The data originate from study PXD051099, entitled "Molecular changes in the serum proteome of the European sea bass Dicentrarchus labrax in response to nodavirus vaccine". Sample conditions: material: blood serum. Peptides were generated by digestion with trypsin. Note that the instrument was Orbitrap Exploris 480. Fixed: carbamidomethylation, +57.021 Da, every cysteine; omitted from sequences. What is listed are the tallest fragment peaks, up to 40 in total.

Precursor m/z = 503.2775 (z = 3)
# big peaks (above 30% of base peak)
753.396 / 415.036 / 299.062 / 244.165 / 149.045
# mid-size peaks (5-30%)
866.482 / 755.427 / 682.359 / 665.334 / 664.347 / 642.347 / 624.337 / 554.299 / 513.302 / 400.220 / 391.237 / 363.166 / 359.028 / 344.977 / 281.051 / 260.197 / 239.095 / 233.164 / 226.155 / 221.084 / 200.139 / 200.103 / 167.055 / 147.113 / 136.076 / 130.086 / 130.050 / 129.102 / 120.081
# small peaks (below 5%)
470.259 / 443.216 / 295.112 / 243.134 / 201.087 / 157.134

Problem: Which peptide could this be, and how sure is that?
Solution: AKAELELAQYMLK [high, 99%]

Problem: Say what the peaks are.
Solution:
  753.396 y6
  129.102 y1-H2O
  642.347 b6
  554.299 y4
  147.113 y1
  682.359 y5
  260.197 y2
  665.334 y5-NH3
  866.482 y7
  755.427 b7
  391.237 y3
  136.076 imm. Y
  513.302 b5
  363.166 internal-AQY
  130.086 y1-NH3
  400.220 b4
  200.139 b2
  624.337 b6-H2O
  443.216 internal-AELE

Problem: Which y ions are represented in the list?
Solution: y1, y2, y3, y4, y5, y6 and y7.